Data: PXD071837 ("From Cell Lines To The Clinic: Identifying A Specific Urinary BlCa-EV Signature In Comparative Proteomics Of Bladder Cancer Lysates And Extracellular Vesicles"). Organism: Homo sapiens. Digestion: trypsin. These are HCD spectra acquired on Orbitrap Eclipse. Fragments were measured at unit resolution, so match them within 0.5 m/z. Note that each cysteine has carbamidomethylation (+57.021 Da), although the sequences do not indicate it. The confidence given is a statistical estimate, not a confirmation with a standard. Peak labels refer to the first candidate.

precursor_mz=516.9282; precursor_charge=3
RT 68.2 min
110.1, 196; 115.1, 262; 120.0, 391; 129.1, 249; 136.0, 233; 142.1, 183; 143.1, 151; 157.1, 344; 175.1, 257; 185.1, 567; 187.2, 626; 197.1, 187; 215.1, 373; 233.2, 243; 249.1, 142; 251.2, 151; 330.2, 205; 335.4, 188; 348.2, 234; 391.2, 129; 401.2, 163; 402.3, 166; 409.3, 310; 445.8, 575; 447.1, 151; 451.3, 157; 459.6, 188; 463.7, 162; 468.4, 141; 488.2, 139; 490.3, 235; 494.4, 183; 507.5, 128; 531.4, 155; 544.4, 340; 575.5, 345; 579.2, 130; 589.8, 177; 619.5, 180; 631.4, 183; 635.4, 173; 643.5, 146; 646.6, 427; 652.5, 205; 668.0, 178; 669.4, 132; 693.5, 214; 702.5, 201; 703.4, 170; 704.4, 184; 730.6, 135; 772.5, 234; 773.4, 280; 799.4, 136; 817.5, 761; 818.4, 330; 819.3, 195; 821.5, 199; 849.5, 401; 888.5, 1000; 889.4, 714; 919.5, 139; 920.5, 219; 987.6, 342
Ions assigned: y10^2 = 646.6 | b4 = 544.4 | b6 +VE = 772.5 | b7^2 +E = 451.3 | b10^2 +SEW = 652.5 | y5-17 = 631.4 | b2^2 or y1-18 = 129.1 | b5 or b10-18^2 = 643.5
Proposed sequence: QKWTVEESEWVK
How sure: 0.50
Other candidates: VSQTDNSITLEWR [0.05]; anything else [0.45]
Neutral mass: 1547.763 Da